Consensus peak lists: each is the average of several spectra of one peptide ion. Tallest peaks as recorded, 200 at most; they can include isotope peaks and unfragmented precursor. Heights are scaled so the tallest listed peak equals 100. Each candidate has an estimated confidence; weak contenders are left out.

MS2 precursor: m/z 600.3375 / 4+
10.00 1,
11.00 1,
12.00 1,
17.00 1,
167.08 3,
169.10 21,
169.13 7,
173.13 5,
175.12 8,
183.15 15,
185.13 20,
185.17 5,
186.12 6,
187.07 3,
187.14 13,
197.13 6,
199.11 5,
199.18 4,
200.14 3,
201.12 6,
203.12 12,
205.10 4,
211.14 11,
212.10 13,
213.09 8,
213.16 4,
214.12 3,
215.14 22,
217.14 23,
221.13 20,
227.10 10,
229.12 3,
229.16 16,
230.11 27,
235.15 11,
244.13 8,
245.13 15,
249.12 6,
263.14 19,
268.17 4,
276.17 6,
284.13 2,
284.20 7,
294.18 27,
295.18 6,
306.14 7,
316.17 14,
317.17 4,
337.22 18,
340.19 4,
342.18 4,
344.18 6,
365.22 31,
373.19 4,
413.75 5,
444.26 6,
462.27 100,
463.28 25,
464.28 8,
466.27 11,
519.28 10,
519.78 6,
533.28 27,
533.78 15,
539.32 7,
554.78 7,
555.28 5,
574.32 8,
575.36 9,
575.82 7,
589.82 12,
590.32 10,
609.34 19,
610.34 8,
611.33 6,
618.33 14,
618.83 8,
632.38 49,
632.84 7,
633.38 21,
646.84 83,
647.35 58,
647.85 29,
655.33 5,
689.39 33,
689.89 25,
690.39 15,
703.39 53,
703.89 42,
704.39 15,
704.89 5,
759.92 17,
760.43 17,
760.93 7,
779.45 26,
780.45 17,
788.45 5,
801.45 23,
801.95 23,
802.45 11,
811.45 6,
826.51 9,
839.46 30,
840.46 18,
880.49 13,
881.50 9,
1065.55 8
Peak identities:
| m/z | ion |
|---|---|
| 294.18 | y2 +FK |
| 365.22 | y3 +A |
| 462.27 | y4 +P |
| 575.36 | y5 +I |
| 632.38 | y6 +G |
| 779.45 | y7 +F |
| 880.49 | y8 +T |
| 185.13 | b2 +AI |
| 284.20 | b3 +V |
| 839.46 | b7 |
| 1065.55 | b9 +PE |
| 533.28 | b9(2+) |
| 589.82 | b10(2+) +I |
| 618.33 | b11(2+) +G |
| 646.84 | b12(2+) +G |
| 703.39 | b13(2+) +L |
| 759.92 | b14(2+) +L |
| 276.17 | y2-H2O |
| 444.26 | y4-H2O |
| 801.45 | b15-H2O(2+) |
| 811.45 | a7 |
| 169.10 | int. PA |
| 183.15 | int. IP-CO |
| 185.17 | int. IV-CO |
| 187.14 | int. LT-CO |
| 197.13 | int. LT-H2O |
| 199.11 | int. PE-CO |
| 205.10 | int. FG |
| 211.14 | int. IP |
| 213.16 | int. IV |
| 215.14 | int. LT |
| 221.13 | int. TF-CO |
| 227.10 | int. PE |
| 249.12 | int. TF |
| 268.17 | int. GIP |
| 306.14 | int. TFG |
| 316.17 | int. PAF |
| 340.19 | int. PEI |
| 295.18 | y2+i |
| 317.17 | int. PAF+i |
| 463.28 | y4+i |
| 464.28 | y4+2i |
| 533.78 | b9(2+)+i |
| 590.32 | b10(2+)+i |
| 618.83 | b11(2+)+i |
| 633.38 | y6+i |
| 647.35 | b12(2+)+i |
| 647.85 | b12(2+)+2i |
| 703.89 | b13(2+)+i |
| 704.39 | b13(2+)+2i |
| 704.89 | b13(2+)+3i |
| 760.43 | b14(2+)+i |
| 760.93 | b14(2+)+2i |
| 780.45 | y7+i |
| 801.95 | b15-H2O(2+)+i |
| 802.45 | b15-H2O(2+)+2i |
| 840.46 | b7+i |
| 881.50 | y8+i |
Proposed sequence: AIVFDRHPEIGGLLTFGIPAFK
Conf.: secure
Alternatives: none
PTMs: none
Bond coverage: 15 of 21

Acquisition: Organism: Escherichia coli. Fragmentation: HCD.